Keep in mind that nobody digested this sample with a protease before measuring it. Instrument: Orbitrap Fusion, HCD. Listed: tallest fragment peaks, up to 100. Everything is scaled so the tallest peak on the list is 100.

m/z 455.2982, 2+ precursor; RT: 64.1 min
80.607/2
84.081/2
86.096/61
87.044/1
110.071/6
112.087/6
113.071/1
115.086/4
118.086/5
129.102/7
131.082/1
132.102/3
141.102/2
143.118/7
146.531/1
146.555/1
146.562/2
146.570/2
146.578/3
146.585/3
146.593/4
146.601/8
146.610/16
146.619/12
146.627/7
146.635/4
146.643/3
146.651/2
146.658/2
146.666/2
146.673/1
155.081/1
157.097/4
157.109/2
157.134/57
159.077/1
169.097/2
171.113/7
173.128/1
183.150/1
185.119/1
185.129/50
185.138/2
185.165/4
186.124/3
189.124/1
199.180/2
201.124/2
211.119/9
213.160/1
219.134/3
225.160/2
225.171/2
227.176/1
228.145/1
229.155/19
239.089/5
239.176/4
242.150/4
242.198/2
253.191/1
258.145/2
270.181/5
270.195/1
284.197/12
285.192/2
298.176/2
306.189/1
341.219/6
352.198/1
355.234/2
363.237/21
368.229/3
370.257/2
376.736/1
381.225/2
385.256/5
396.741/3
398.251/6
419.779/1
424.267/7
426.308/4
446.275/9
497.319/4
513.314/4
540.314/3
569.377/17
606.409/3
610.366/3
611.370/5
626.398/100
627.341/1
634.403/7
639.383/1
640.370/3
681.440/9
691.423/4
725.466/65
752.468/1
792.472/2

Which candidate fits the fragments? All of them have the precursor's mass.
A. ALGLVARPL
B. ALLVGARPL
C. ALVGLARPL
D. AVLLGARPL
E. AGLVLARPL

C

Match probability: 99%
Annotated peaks: 86.096 [imm L/I], 112.087 [imm R-NH3], 129.102 [internal-VG-CO], 132.102 [y1], 143.118 [internal-GL-CO], 157.097 [internal-VG], 157.134 [a2], 171.113 [internal-GL], 185.129 [b2], 185.165 [internal-LV-CO], 213.160 [internal-LV], 228.145 [internal-AR], 229.155 [y2], 242.150 [internal-GLA], 270.181 [internal-LVG], 284.197 [b3], 285.192 [y5²⁺], 341.219 [b4], 363.237 [y7²⁺], 368.229 [y3-NH3], 385.256 [y3], 398.251 [internal-GLAR], 419.779 [y8²⁺], 569.377 [y5], 626.398 [y6], 681.440 [b7], 725.466 [y7]